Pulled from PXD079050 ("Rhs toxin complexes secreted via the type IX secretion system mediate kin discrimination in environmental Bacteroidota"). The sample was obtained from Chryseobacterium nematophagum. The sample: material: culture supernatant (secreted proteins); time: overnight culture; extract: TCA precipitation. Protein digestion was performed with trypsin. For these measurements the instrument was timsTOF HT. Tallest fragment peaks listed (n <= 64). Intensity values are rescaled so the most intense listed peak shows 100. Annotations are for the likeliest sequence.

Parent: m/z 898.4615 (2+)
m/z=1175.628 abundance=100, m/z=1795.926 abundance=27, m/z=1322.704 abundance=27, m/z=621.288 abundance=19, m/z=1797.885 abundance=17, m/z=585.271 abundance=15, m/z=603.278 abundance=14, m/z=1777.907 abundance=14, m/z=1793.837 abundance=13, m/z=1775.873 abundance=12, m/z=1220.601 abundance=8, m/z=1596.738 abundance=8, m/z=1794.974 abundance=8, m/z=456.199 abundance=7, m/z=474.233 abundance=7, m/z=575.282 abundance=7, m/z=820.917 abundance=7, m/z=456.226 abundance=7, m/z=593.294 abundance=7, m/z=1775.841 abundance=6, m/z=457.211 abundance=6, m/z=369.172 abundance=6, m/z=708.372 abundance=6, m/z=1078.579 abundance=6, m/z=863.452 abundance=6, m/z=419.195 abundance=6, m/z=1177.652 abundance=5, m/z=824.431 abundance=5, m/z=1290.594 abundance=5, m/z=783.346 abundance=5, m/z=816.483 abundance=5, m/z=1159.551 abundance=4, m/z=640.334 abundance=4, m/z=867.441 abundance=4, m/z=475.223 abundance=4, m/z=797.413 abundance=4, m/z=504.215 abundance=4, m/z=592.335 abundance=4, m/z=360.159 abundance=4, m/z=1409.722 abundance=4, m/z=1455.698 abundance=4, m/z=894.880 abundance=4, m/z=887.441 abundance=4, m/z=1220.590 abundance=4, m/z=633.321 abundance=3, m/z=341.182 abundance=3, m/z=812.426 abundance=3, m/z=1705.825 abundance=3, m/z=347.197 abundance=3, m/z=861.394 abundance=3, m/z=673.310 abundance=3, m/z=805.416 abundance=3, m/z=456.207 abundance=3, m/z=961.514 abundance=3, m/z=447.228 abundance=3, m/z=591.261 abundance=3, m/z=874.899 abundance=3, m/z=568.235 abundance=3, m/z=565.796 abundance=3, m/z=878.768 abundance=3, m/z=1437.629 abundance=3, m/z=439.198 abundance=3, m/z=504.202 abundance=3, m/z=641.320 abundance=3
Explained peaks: 816.483 -> y7, 1078.579 -> y9 +FD, 1175.628 -> y10 +P, 1322.704 -> y11 +F, 1409.722 -> y12 +S, 621.288 -> b6, 1437.629 -> b13, 369.172 -> b4-H2O, 456.207 -> b5-H2O, 603.278 -> b6-H2O, 593.294 -> a6, 360.159 -> internal PFD
Interpretation: GVTESFPFDNETLVLK
ID confidence: 0.90
PTMs: none | Precursor mass error: +2.5 ppm | Explained intensity: 39% | Backbone bonds with an ion: 6 of 15 | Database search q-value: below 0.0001 | Precursor neutral mass: 1794.908 Da | Residues whose order the peaks leave open: G1-E4, F8-D9, N10-L13, V14-K16